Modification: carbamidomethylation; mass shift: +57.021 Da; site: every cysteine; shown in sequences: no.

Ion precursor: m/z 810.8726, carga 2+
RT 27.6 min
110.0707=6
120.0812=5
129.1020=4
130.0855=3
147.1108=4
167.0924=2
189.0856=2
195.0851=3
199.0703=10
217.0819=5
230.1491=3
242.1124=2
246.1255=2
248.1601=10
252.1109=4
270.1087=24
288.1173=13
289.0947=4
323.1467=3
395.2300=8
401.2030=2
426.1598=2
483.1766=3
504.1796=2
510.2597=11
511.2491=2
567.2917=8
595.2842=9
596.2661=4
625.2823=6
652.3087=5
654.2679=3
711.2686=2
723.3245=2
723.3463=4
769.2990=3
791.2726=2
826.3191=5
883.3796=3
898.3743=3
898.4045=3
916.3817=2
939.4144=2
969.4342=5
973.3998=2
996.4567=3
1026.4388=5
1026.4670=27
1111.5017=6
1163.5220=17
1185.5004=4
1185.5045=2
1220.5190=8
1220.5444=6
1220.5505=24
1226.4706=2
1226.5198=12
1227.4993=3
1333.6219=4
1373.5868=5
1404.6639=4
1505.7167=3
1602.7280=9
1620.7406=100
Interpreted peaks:
y1 +K	147.1108
y2 +T	248.1601
y3 +F	395.2300
y4 +D	510.2597
y5 +D	625.2823
y7 +CI	898.4045
y8 +A	969.4342
y9 +G	1026.4670
y10 +H	1163.5220
y11 +G	1220.5444
y12 +I	1333.6219
y13 +A	1404.6639
y14 +T	1505.7167
b2 +DT	217.0819
b3 +A	288.1173
b4 +I	401.2030
b6 +GH	595.2842
b7 +G	652.3087
b8 +A	723.3463
b9 +C	883.3796
b10 +I	996.4567
b11 +D	1111.5017
b12 +D	1226.5198
b13 +F	1373.5868
y1-H2O	129.1020
y1-NH3	130.0855
y2-H2O	230.1491
b2-H2O	199.0703
b3-H2O	270.1087
a2	189.0856
a6	567.2917
precursor	1620.7406
GHG internal	252.1109
GHGA internal	323.1467
HGAC internal	426.1598
CIDD internal	504.1796
imm. H	110.0707
imm. F	120.0812
Assignment: DTAIGHGACIDDFTK, 99%
Chemical formula: C68H105N19O25S | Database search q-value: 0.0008 | Observed mass: 1619.731 Da

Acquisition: Sample organism: Schistosoma haematobium. Digestion of the proteins employed trypsin. The experiment used TripleTOF 5600 as its mass spectrometer.